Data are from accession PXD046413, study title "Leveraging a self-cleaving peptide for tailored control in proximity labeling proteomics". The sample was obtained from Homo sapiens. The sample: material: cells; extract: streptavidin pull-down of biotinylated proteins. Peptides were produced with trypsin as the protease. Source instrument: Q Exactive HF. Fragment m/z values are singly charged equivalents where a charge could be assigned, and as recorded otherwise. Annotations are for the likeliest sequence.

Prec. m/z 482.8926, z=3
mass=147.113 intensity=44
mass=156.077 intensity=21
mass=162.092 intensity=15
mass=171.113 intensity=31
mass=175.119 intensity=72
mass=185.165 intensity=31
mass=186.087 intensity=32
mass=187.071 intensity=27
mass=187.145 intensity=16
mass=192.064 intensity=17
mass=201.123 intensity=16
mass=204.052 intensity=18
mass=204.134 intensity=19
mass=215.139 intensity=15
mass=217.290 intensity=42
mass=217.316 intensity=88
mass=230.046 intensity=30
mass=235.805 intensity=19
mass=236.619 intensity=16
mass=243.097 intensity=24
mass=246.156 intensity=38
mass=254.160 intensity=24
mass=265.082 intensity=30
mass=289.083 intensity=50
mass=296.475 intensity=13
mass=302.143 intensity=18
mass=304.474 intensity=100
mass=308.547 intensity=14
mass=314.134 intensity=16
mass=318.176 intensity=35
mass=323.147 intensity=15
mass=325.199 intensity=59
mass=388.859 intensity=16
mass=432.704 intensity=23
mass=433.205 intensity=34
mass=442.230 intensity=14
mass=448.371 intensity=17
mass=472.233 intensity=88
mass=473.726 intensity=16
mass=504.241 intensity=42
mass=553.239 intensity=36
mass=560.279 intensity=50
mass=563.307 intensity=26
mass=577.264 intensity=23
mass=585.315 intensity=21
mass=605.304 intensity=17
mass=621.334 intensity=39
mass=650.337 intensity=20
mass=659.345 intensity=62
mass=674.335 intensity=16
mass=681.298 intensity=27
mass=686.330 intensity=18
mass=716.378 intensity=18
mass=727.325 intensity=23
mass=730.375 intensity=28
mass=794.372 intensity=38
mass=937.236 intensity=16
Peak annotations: 472.23 is b4, 325.20 is b3, 147.11 is y1, 504.24 is y5, 318.18 is y3, 433.21 is y4, 254.16 is b2, 585.32 is b5, 236.62 is b4^2+
Putative peptide: RPAM[+15.9949]LDNEADGNK, probability 99%
Formula: C57H95N19O23S | Theoretical neutral mass: 1445.6569 Da | Intensity explained: 21% | Source protein: Ubiquitin carboxyl-terminal hydrolase 7 (USP7, Q93009) | Observed mass: 1445.656 Da